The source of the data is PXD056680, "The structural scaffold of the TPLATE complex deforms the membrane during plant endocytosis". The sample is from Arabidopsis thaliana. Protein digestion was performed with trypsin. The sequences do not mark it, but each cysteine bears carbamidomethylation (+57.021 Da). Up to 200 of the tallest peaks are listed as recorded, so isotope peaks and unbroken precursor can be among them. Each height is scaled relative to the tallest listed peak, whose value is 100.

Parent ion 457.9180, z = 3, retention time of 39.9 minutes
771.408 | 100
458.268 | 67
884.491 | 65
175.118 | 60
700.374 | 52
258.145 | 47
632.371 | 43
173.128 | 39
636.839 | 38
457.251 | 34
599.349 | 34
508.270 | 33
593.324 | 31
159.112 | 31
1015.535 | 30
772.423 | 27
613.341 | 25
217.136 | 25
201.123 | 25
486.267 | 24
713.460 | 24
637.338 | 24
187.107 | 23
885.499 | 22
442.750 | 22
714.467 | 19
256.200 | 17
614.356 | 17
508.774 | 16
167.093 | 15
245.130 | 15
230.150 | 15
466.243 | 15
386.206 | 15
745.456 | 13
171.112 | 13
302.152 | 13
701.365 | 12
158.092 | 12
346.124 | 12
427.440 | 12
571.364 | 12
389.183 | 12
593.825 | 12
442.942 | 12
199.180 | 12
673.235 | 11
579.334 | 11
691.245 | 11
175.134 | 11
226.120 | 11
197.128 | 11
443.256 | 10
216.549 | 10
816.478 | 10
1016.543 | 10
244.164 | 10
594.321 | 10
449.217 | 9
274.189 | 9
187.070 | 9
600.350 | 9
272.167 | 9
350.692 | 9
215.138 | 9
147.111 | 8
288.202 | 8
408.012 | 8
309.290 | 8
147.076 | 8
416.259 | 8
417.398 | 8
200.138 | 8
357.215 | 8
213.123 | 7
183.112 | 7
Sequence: VSGLMLASHTSIR
P(correct): 99%
Next best: nothing close
Formula: C58H102N18O18S | Theoretical neutral mass: 1370.7340 Da | Matched intensity: 62% | Bond coverage: 9 of 12 | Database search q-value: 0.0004 | Neutral mass: 1370.732 Da
Interpreted peaks: y7 = 771.408 | y4-H2O = 458.268 | y8 = 884.491 | y1 = 175.118 | y6 = 700.374 | int SGL = 258.145 | int SI-CO = 173.128 | y12++ = 636.839 | y9++ = 508.270 | y11++ = 593.324 | a2 = 159.112 | y9 = 1015.535 | y5 = 613.341 | int LM-CO = 217.136 | int SI = 201.123 | y12++ isotope = 637.338 | b2 = 187.107 | y8 isotope = 885.499 | y8++ = 442.750 | y9++ isotope = 508.774 | int LM = 245.130 | y7++ = 386.206 | int GL = 171.112 | int GLM = 302.152 | y1-NH3 = 158.092 | int SGLM = 389.183 | y11++ isotope = 593.825 | b3-H2O = 226.120 | y8++ isotope = 443.256 | y9 isotope = 1016.543 | y11++ 2nd isotope = 594.321 | y6++ = 350.692 | y2 = 288.202 | b4 = 357.215 | int SI-H2O = 183.112